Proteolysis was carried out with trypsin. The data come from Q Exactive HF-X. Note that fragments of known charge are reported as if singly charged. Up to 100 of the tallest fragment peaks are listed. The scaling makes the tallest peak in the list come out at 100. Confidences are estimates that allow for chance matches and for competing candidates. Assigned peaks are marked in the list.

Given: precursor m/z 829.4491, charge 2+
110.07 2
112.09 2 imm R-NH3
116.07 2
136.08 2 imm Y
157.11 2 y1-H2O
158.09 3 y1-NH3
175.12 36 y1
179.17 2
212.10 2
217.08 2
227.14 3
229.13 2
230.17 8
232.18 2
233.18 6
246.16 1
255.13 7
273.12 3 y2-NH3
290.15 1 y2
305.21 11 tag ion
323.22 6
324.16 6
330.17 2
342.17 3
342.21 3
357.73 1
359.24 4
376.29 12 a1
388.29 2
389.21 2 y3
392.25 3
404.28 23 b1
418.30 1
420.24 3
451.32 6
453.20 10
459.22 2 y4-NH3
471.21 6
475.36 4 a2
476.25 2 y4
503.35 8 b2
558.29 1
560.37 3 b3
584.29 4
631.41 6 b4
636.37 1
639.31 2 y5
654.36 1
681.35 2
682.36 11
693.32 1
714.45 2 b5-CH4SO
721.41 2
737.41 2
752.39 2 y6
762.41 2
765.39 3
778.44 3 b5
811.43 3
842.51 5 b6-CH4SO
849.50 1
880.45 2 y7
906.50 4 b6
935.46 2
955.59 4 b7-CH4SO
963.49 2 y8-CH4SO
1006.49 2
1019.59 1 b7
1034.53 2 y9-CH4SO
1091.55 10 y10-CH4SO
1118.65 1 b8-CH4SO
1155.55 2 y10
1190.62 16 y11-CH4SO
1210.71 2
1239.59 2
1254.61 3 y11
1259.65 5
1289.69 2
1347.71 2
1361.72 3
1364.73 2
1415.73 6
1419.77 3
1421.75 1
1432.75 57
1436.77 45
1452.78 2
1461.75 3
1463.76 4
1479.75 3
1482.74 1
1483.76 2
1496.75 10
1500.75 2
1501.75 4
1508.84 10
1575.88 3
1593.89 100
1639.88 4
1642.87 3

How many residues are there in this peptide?
12 residues long.

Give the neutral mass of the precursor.
1656.884 Da, where the mass equals 2 times (m/z − 1.00728).

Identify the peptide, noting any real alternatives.
[TMTpro]-VVGAM[Oxidation]QLYSVDR (prob. 99%)

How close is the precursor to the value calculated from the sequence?
Calc. m/z 829.4488, error +0.4 ppm.